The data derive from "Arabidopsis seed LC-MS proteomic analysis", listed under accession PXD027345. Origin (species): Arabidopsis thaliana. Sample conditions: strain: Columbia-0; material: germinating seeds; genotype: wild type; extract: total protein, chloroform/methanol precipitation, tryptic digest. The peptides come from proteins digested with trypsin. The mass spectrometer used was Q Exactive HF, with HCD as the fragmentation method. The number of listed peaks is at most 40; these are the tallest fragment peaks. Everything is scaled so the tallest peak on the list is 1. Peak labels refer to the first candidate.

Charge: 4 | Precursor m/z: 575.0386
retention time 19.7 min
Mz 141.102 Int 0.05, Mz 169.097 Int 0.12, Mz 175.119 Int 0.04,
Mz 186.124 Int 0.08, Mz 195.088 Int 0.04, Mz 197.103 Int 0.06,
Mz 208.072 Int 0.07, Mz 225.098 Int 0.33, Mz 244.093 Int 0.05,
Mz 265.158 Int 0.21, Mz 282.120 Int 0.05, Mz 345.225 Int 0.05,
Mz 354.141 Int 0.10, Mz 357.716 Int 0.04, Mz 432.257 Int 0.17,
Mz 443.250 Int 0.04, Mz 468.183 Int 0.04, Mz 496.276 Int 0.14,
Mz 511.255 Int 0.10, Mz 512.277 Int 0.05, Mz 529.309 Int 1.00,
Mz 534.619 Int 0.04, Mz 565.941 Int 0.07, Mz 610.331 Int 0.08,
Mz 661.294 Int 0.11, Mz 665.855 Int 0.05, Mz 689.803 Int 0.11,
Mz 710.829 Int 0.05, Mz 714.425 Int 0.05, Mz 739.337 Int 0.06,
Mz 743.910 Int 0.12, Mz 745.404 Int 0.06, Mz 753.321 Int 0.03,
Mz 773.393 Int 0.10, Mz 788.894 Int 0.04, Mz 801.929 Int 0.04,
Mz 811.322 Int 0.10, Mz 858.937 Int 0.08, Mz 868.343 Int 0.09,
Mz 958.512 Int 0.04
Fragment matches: 141.102 (PA-CO internal), 169.097 (PA internal), 175.119 (y1+), 197.103 (a2+), 225.098 (b2+), 244.093 (EN internal), 265.158 (y5++), 345.225 (y3+), 354.141 (b3+), 357.716 (y6++), 432.257 (y4+), 468.183 (b4+), 496.276 (y13+++), 529.309 (y5+), 534.619 (y14+++), 610.331 (PARADV internal), 661.294 (b12++), 710.829 (b13++), 714.425 (y6+), 743.910 (y13++), 811.322 (b7+), 858.937 (y15++)
Leading candidate: SHENIDDPARADVYK[+57.0215]PSLGR (90%)
PTMs: carbamidomethylation on K15
Monoisotopic mass: 2296.1196 Da
Mass error: +2.5 ppm
Explained intensity: 73%
Bonds covered: 13 of 19
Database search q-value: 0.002
Neutral mass: 2296.125 Da